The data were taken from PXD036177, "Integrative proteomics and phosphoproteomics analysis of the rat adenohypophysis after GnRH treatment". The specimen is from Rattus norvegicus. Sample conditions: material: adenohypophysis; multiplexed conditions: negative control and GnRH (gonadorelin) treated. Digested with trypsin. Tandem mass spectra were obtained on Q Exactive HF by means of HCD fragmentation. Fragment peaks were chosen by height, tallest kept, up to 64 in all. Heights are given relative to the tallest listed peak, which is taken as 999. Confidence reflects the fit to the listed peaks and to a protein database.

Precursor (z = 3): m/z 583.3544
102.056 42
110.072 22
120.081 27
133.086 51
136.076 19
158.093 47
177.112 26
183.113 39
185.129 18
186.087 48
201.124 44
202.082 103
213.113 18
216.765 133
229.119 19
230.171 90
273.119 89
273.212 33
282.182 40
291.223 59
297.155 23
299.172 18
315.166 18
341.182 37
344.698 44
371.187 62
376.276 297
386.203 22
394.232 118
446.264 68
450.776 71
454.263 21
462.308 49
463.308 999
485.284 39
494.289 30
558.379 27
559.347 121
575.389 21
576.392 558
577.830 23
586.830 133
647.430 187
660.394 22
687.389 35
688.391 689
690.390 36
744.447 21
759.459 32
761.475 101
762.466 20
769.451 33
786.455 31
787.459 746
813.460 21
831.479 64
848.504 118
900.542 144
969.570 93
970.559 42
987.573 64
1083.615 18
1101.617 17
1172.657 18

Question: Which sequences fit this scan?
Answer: [+229.1629]-CIIEVLSNALSK[+229.1629] [99%]

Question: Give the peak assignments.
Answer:
ion	m/z
Imm-E	102.056
internal NA-CO	158.093
internal LS-H2O	183.113
internal AL	185.129
internal NA	186.087
internal LS	201.124
internal SN	202.082
internal EV	229.119
intact tag	230.171
internal SNA	273.119
internal LSN-H2O	297.155
internal NAL	299.172
internal LSN	315.166
y1+	376.276
internal LSNA	386.203
b2+	446.264
y2+	463.308
y3-H2O+	558.379
b3+	559.347
y3+	576.392
y4+	647.430
a4+	660.394
b4+	688.391
y5-NH3+	744.447
a5+	759.459
y5+	761.475
b5-H2O+	769.451
b5+	787.459
y6-NH3+	831.479
y6+	848.504
b6+	900.542
b7-H2O+	969.570
b7+	987.573
b8-H2O+	1083.615
b8+	1101.617
b9+	1172.657

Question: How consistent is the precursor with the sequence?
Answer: The mass error is +5.4 ppm, as the calculated m/z is 583.3513.

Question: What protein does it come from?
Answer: Secretogranin-1 (Chgb, O35314), residues 36 to 47.